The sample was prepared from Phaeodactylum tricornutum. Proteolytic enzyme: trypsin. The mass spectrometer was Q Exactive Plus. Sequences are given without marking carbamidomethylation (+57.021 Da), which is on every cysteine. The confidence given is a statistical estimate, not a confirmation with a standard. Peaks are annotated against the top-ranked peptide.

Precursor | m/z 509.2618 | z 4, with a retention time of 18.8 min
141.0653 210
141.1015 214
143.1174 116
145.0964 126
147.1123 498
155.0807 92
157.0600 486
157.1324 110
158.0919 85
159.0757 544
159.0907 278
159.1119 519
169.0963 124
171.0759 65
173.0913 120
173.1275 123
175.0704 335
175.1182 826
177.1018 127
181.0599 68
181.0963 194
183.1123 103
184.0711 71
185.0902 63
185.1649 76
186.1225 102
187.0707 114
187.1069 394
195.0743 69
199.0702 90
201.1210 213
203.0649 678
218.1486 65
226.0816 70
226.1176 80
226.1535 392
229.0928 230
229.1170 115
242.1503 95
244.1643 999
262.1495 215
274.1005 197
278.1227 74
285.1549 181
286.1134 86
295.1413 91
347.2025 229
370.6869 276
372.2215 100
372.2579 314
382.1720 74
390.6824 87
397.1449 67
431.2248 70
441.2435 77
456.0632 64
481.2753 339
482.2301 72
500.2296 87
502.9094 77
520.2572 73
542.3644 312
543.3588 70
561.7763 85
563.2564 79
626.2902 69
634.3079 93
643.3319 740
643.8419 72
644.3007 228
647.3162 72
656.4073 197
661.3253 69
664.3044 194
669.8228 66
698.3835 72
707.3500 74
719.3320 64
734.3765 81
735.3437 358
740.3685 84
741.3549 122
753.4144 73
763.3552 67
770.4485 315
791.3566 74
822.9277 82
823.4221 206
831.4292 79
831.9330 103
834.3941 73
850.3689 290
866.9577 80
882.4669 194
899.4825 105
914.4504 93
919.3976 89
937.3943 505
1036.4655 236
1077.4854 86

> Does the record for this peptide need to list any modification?
No, none to report.

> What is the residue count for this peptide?
Peptide length = 18 residues.

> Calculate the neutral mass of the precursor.
2033.018 Da; that is (m/z − 1.00728) times 4.

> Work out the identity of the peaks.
[(147.1123, "y1"), (244.1643, "y2"), (372.2579, "y3"), (542.3644, "y5"), (656.4073, "y6"), (770.4485, "y7"), (899.4825, "y8"), (831.4292, "y14^2+"), (187.1069, "b2"), (1036.4655, "b9"), (226.1535, "y2-18"), (882.4669, "y8-17"), (441.2435, "y8-18^2+"), (169.0963, "b2-18"), (159.1119, "a2"), (274.1005, "int SDA"), (285.1549, "int NGI"), (286.1134, "int NNG"), (563.2564, "int NRYE"), (831.9330, "y14^2+ M+1")]

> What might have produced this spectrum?
VSDATNRYEVENNGIKPK (0.99)

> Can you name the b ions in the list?
b2 and b9.

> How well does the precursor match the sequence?
The calculated m/z is 509.2617, so the error is +0.2 ppm.